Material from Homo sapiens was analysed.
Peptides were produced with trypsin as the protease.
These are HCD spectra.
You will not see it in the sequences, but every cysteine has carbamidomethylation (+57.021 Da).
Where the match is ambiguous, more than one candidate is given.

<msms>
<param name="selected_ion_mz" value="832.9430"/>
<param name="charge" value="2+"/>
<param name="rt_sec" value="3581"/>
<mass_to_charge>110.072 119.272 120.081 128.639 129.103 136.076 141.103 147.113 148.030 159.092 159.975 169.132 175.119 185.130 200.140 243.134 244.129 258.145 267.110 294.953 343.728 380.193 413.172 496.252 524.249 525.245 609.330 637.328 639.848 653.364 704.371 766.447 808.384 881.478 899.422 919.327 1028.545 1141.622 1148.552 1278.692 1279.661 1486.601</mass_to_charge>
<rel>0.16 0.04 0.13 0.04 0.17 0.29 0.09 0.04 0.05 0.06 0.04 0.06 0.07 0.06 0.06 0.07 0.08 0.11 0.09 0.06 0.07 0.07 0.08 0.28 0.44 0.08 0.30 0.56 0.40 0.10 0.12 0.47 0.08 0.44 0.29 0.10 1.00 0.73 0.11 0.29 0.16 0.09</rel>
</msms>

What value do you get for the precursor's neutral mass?
(m/z − 1.00728) × 2 = 1663.871 Da.

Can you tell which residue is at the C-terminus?
Residue: arginine (R).

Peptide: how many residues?
Length: 14 residues.

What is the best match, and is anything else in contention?
SGIEHLFN[Deamidated]LTLTYR [90%]

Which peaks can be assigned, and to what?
{"y1+": 175.119, "y5+": 653.364, "y6+": 766.447, "y7+": 881.478, "y8+": 1028.545, "y9+": 1141.622, "y10+": 1278.692, "y10++": 639.848, "y11++": 704.371, "b3+": 258.145, "b5+": 524.249, "b6+": 637.328, "b8+": 899.422, "a5+": 496.252, "internal IE": 243.134, "internal EH": 267.110, "internal IEH": 380.193, "imm H": 110.072, "imm F": 120.081, "imm Y": 136.076}

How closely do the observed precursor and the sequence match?
Theoretical m/z = 832.9358, thus error = +8.7 ppm.

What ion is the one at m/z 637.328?
The m/z 637.328 peak is b6+, meaning the first 6 residues (SGIEHL), charge 1+.

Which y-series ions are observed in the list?
y1, y5, y6, y7, y8, y9, y10 and y11.

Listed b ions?
b3, b5, b6 and b8.